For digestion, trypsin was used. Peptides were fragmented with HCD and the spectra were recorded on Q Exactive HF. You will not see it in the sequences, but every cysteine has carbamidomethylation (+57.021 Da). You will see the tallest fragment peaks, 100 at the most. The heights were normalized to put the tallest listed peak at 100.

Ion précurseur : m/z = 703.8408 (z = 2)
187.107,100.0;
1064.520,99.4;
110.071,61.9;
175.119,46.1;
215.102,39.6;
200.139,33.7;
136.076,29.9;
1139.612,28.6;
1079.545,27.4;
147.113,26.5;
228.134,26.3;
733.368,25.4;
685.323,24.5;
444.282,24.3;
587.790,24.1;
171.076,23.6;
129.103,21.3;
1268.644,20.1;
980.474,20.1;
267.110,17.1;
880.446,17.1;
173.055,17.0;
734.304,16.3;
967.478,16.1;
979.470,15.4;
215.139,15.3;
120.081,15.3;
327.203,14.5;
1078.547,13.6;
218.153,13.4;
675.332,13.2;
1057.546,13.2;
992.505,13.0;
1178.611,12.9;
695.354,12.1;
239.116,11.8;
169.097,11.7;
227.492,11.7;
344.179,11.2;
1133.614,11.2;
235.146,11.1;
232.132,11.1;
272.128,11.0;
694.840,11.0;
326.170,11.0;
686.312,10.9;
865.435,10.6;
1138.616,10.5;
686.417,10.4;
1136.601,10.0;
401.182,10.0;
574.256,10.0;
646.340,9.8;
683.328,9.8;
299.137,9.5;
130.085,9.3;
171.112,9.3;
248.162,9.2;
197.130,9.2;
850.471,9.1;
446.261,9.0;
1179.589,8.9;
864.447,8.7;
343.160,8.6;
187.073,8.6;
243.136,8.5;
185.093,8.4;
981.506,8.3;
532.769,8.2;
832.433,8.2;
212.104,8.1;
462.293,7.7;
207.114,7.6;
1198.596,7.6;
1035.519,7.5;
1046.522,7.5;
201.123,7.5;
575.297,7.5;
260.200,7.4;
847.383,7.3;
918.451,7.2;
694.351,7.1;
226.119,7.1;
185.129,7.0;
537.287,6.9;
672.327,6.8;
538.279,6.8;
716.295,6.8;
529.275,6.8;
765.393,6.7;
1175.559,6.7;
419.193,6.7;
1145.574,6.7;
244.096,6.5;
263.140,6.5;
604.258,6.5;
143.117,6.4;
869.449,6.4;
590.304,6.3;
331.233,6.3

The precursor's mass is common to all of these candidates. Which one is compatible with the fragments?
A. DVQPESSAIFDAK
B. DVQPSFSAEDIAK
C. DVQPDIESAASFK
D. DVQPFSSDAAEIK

Chosen: B (DVQPSFSAEDIAK). Count the b and y ions that match: 8 for A, 13 for B, 7 for C and 9 for D.

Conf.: near certain, 99%
Matched peaks: 120.081 -> imm F, 129.103 -> y1-18, 130.085 -> y1-17, 147.113 -> y1, 187.107 -> a2, 200.139 -> y2-18, 201.123 -> y2-17, 215.102 -> b2, 218.153 -> y2, 331.233 -> y3, 343.160 -> b3, 419.193 -> int. PSFS, 446.261 -> y4, 532.769 -> y10^2, 575.297 -> y5, 587.790 -> y11-18^2, 646.340 -> y6, 694.840 -> prec-18^2, 733.368 -> y7, 880.446 -> y8, 967.478 -> y9, 1046.522 -> y10-18, 1064.520 -> y10, 1175.559 -> y11-17